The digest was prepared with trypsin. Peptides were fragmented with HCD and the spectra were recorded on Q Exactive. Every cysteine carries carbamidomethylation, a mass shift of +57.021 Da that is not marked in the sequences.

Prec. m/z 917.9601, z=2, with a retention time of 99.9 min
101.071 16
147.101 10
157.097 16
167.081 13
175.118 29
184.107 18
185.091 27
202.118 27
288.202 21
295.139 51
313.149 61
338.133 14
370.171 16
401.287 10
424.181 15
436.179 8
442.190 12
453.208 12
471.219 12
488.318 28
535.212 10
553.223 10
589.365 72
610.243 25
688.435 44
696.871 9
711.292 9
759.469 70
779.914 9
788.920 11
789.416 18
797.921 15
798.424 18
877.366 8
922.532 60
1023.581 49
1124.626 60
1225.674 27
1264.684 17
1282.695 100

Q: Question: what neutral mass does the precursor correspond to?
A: Neutral mass = 2 × (m/z − 1.00728) = 1833.906 Da.

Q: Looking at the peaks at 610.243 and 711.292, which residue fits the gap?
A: Taking the difference yields 101.049, in agreement with threonine (T), residue mass 101.048.

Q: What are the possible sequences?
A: [-17.0265]-QEPSQGTTTYAVTSILR - 99%

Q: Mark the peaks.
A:
Imm-Q: 101.071
internal PS-CO: 157.097
internal PS-H2O: 167.081
y1: 175.118
internal PS: 185.091
y2: 288.202
internal PSQ-H2O: 295.139
internal PSQ: 313.149
b3: 338.133
internal PSQG: 370.171
y3: 401.287
internal EPSQ: 442.190
internal PSQGT: 471.219
y4: 488.318
b5-H2O: 535.212
b5: 553.223
y5: 589.365
b6: 610.243
y6: 688.435
y13-H2O++: 696.871
b7: 711.292
y7: 759.469
y15-H2O++: 788.920
y15-NH3++: 789.416
y15++: 797.921
y15++ isotope: 798.424
y8: 922.532
y9: 1023.581
y10: 1124.626
y11: 1225.674
y12-H2O: 1264.684
y12: 1282.695